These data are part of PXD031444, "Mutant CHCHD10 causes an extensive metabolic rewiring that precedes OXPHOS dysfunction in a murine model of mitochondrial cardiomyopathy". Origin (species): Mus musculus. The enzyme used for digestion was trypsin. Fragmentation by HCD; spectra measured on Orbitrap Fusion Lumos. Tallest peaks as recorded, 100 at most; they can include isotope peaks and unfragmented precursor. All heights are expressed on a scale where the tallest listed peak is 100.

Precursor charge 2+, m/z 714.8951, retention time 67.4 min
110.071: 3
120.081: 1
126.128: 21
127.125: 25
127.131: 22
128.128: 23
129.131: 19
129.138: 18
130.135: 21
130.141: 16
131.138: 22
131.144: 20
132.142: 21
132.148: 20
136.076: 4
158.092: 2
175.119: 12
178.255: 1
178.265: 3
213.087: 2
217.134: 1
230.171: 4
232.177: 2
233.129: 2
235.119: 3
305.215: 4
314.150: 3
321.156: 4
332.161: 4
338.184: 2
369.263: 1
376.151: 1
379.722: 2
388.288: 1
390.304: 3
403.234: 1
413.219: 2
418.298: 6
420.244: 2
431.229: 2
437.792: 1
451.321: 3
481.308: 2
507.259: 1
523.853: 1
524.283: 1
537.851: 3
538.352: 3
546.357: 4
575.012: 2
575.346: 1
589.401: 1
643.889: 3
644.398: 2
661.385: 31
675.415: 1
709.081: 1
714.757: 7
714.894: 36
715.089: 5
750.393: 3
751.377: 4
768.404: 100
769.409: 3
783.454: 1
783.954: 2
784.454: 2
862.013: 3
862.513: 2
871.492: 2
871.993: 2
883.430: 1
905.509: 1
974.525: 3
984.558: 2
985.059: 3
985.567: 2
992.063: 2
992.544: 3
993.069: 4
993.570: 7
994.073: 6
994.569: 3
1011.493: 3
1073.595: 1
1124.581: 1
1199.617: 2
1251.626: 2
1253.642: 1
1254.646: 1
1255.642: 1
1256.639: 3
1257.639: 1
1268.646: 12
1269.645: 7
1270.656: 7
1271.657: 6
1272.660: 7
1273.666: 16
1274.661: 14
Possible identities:
1. [TMTpro]-LQDPFSVYR, 99%
Formula: C60[13C]7H102N14[15N]2O18 | Calculated monoisotopic mass: 1427.7734 Da | Explained intensity: 72% | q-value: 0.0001 | Taxon: Mus musculus | Order not fixed by the main ion series: P4-F5
Matched peaks:
175.119  y1+
338.184  y2+
524.283  y4+
768.404  y6+
883.430  y7+
1011.493  y8+
418.298  b1+
546.357  b2+
661.385  b3+
905.509  b5+
992.544  b6+
158.092  y1-NH3+
321.156  y2-NH3+
507.259  y4-NH3+
750.393  y6-H2O+
751.377  y6-NH3+
974.525  b6-H2O+
1073.595  b7-H2O+
390.304  a1+
714.894  parent++
213.087  internal DP
314.150  internal PFS-H2O
332.161  internal PFS
431.229  internal PFSV
120.081  immonium F
136.076  immonium Y
305.215  whole tag
126.128  tag reporter
127.125  tag reporter
127.131  tag reporter
128.128  tag reporter
129.131  tag reporter
129.138  tag reporter
130.135  tag reporter
130.141  tag reporter
131.138  tag reporter
131.144  tag reporter
132.142  tag reporter
132.148  tag reporter
769.409  y6+ isotope